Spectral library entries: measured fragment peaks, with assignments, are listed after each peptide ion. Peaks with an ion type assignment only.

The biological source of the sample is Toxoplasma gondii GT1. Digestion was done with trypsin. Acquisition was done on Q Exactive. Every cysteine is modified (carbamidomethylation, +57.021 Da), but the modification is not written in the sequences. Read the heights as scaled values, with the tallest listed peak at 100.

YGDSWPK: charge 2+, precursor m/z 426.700
70.066 11 P immonium
84.081 7 K-NH3 immonium
88.040 2 D immonium
129.103 10 y1-H2O
130.087 3 y1-NH3
136.076 100 Y immonium
147.113 8 y1
159.092 9 W immonium
193.097 6 a2
221.092 4 b2
226.155 8 y2-H2O
244.166 43 y2
336.120 2 b3
430.244 3 y3
517.278 7 y4
632.304 4 y5
689.326 14 y6
Probability: 99%

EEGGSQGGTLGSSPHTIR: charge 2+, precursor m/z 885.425
175.119 23 y1
216.098 6 int. SQ
241.080 7 b2-H2O
259.091 6 b2
288.202 12 y2
298.103 9 b3-H2O
355.126 15 b4-H2O
389.252 21 y3
442.155 11 b5-H2O
526.311 7 y4
570.214 8 b6-H2O
623.364 54 y5
627.237 8 b7-H2O
646.835 5 y13-H2O²⁺
647.329 7 y13-NH3²⁺
710.394 25 y6
756.380 13 y16²⁺
785.306 8 b9-H2O
797.428 21 y7
820.890 5 y17²⁺
837.409 5 y8-NH3
854.450 100 y8
876.417 23 parent-H2O²⁺
898.381 5 b10-H2O
967.530 43 y9
1068.581 23 y10
1125.599 41 y11
1165.598 8 y12-NH3
1182.623 84 y12
1310.686 17 y13
1397.723 5 y14
Probability: 99%